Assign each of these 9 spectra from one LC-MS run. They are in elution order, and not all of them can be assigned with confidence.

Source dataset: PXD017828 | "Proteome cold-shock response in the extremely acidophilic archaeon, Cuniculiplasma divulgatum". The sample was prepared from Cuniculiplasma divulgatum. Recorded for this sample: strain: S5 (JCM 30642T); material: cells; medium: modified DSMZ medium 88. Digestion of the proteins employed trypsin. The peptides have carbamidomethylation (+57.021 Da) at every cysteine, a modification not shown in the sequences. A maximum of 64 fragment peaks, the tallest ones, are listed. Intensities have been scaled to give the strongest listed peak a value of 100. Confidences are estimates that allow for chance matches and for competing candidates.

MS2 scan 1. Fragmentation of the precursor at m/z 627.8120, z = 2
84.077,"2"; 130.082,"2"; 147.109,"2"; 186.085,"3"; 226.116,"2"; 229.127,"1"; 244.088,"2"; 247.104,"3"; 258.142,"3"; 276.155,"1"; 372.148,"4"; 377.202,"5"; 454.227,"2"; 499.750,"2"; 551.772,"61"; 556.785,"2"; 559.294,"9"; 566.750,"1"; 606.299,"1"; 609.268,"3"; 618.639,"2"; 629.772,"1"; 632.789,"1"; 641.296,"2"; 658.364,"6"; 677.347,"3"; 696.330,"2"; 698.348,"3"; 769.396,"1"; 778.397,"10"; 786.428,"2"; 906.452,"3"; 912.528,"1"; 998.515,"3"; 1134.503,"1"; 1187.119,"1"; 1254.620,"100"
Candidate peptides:
#1 GAGADPQVGNAAAR, good
Mods: none
Chemical formula: C50H83N19O19
Precursor mass error: -1.4 ppm
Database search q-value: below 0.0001
Source protein: Cell division protein FtsZ (ftsZ, A0A1N5U8W9)
Peak annotations: 559.294 = y6; 658.364 = y7; 786.428 = y8; 998.515 = y10; 499.750 = y10++; 186.085 = b3; 372.148 = b5; 696.330 = b8; 229.127 = y2-NH3; 769.396 = y8-NH3; 1254.620 = p

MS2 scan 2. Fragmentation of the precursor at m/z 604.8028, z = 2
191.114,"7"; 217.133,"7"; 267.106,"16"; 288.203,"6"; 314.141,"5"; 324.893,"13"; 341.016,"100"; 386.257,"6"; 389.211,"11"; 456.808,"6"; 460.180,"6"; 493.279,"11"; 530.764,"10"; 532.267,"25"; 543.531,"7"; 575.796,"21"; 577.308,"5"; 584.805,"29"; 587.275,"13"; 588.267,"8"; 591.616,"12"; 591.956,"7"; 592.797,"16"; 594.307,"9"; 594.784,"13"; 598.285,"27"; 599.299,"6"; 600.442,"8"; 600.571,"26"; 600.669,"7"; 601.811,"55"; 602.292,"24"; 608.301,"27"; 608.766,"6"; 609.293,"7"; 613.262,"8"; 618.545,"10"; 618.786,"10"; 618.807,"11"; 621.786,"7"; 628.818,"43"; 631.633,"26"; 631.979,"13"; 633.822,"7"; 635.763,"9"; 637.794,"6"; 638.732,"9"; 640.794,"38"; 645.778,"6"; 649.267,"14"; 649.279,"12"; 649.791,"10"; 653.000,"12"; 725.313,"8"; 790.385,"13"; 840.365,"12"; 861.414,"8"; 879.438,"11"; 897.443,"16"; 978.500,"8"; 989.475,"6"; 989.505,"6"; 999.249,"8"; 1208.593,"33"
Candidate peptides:
#1 ETVENSNFIR, good
Mods: none
Chemical formula: C51H81N15O19
Precursor mass error: +6.4 ppm
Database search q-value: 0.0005
Source protein: Phosphoglycerate kinase (pgk, A0A1N5T4Z3)
Peak annotations: 288.203 = y2; 879.438 = y7; 978.500 = y8; 861.414 = y7-H2O; 1208.593 = p

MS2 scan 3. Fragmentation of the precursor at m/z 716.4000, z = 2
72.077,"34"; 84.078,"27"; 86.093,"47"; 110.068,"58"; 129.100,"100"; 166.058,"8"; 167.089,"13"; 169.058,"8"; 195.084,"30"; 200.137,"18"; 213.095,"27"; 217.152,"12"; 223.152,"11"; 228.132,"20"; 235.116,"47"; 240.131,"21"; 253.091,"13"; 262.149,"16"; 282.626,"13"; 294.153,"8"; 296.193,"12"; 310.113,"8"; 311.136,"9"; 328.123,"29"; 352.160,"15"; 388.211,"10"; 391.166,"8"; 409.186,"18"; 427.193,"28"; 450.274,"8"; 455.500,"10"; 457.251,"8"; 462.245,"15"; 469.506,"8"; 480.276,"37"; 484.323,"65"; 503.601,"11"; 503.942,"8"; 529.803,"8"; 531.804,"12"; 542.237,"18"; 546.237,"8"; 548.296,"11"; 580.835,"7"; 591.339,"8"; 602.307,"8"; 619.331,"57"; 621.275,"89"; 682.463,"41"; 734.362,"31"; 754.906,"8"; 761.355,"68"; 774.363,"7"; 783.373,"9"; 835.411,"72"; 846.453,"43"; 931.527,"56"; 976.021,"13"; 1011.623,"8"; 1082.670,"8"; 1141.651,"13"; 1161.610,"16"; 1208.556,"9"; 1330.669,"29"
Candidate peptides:
#1 EGYANSKPALIIR, good
Mods: none
Chemical formula: C64H106N18O19
Precursor mass error: -1.9 ppm
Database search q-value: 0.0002
Source protein: FeS assembly protein SufD (CPM_0642, A0A1N5TRT7)
Peak annotations: 682.463 = y6; 1011.623 = y9; 1082.670 = y10; 169.058 = b2-H2O

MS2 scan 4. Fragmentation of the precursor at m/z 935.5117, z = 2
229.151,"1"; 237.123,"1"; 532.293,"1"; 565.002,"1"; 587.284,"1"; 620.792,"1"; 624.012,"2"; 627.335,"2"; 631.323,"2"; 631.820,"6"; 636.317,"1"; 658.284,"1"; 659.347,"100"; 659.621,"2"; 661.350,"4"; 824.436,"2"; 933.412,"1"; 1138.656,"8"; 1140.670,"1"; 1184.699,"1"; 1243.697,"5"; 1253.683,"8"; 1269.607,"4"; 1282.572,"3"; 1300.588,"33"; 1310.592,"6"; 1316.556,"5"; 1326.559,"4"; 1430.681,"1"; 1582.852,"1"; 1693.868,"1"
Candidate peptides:
#1 VVIADEPTTGLDVITQAK, tentative
Peak annotations: 1243.697 = y12; 627.335 = b6

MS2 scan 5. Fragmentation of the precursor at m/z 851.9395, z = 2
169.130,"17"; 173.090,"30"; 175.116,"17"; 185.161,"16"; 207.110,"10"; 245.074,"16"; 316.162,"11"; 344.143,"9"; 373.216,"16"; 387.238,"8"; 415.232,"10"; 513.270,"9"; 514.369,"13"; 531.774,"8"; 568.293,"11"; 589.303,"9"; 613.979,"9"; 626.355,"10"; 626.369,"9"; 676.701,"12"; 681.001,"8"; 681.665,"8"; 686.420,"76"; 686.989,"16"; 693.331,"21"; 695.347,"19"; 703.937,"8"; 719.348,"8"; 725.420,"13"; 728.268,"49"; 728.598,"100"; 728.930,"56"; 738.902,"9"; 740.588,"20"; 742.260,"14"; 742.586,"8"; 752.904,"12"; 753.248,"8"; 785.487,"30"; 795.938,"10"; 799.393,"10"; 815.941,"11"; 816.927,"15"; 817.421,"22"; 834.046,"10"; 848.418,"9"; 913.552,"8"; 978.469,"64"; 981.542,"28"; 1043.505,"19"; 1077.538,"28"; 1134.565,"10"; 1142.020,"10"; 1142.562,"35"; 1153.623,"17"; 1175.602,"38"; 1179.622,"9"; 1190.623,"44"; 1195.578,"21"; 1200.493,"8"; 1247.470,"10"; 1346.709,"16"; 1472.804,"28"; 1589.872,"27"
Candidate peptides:
#1 EVQGVLVGEVFEQNR, good
Mods: none
Chemical formula: C74H119N21O25
Precursor mass error: -2.4 ppm
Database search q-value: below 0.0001
Source protein: Nucleoside-triphosphatase CPM_1188 (CPM_1188, A0A1N5V2H7)
Peak annotations: 175.116 = y1; 693.331 = y5; 978.469 = y8; 1077.538 = y9; 1190.623 = y10; 1346.709 = y12; 513.270 = b5; 626.355 = b6; 725.420 = b7

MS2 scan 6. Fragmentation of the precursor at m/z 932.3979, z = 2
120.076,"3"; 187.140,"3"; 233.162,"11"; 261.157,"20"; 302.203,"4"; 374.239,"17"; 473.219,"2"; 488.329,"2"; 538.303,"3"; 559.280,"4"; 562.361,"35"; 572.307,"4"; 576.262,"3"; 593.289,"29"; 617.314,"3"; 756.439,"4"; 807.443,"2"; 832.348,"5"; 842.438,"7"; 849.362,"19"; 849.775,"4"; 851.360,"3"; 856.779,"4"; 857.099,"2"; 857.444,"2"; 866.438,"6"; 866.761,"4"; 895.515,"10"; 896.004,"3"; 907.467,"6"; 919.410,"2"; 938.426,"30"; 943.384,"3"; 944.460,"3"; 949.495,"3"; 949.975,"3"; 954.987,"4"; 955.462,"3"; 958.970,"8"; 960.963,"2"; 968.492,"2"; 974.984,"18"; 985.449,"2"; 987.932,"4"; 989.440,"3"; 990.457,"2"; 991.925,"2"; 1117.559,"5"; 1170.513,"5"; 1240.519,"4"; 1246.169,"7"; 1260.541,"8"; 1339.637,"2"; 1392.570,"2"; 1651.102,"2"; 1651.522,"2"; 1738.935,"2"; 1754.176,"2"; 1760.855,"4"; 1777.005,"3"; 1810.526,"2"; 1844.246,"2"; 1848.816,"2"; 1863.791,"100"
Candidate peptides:
#1 TIEEMSDEEMMSYLR, tentative
Peak annotations: 538.303 = y4; 1260.541 = y10; 473.219 = b4; 187.140 = a2; 1863.791 = p

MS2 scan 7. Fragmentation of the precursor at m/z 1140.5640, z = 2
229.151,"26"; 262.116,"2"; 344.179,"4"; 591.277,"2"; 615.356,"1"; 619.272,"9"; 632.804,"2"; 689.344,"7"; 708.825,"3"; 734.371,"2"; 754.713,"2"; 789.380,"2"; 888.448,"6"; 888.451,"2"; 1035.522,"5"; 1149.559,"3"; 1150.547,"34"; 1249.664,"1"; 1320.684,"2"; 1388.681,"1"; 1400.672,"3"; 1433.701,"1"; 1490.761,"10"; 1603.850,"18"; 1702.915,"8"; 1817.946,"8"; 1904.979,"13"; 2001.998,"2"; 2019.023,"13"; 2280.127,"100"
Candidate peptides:
#1 GGFNSDVLIIDTENTFRPER, good
Mods: none
Chemical formula: C99H154N28O34
Precursor mass error: -2.1 ppm
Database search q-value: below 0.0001
Source protein: DNA repair and recombination protein RadA (radA, A0A1N5SRZ5)
Peak annotations: 1149.559 = y9; 632.804 = y10++; 689.344 = y11++; 1490.761 = y12; 1603.850 = y13; 1702.915 = y14; 1817.946 = y15; 1904.979 = y16; 2019.023 = y17; 2001.998 = y17-NH3; 2280.127 = p

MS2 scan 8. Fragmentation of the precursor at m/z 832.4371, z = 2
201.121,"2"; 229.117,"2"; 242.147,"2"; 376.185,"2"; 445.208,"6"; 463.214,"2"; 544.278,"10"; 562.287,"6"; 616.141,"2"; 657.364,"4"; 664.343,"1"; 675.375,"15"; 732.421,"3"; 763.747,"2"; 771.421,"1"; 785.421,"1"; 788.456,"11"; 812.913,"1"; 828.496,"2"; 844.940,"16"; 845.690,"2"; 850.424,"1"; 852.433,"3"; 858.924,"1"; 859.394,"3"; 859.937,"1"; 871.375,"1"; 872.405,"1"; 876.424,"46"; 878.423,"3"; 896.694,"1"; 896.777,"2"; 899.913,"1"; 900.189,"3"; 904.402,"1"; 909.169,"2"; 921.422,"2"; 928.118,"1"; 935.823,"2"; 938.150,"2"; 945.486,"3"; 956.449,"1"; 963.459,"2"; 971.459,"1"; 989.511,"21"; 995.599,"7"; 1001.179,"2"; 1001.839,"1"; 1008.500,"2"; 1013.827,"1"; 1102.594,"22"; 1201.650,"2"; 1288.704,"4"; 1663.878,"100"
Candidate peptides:
#1 DIFSVILPDDFNLR, firm
Mods: none
Chemical formula: C77H118N18O23
Precursor mass error: -1.2 ppm
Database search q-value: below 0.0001
Source protein: DNA-directed RNA polymerase subunit Rpo1N (rpo1N, A0A1R4A8L9)
Peak annotations: 664.343 = y5; 876.424 = y7; 989.511 = y8; 1102.594 = y9; 1201.650 = y10; 1288.704 = y11; 229.117 = b2; 376.185 = b3; 463.214 = b4; 562.287 = b5; 675.375 = b6; 788.456 = b7; 859.394 = y7-NH3; 445.208 = b4-H2O; 544.278 = b5-H2O; 657.364 = b6-H2O; 201.121 = a2; 1663.878 = p

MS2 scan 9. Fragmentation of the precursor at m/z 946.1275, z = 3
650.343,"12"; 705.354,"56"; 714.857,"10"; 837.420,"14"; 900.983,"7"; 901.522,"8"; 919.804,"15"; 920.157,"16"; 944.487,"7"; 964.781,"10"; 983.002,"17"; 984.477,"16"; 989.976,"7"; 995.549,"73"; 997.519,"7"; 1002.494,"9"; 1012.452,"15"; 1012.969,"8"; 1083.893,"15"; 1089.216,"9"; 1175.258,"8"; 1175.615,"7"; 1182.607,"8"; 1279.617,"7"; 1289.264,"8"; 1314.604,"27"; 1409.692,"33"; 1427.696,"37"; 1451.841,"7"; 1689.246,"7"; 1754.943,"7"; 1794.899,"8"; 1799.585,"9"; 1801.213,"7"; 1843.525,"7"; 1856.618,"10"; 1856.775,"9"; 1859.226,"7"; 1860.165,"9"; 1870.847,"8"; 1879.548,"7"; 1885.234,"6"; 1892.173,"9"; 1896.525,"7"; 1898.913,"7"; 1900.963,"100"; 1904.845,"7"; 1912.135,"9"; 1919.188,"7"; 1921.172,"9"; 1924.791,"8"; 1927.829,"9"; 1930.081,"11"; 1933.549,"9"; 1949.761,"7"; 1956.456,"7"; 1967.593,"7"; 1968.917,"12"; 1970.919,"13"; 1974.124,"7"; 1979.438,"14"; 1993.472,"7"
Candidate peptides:
#1 IDGQILEEASEEIPEGLESFTSSISR, tentative
Peak annotations: 650.343 = y6; 1409.692 = y13; 705.354 = y13++; 1314.604 = b12; 1427.696 = b13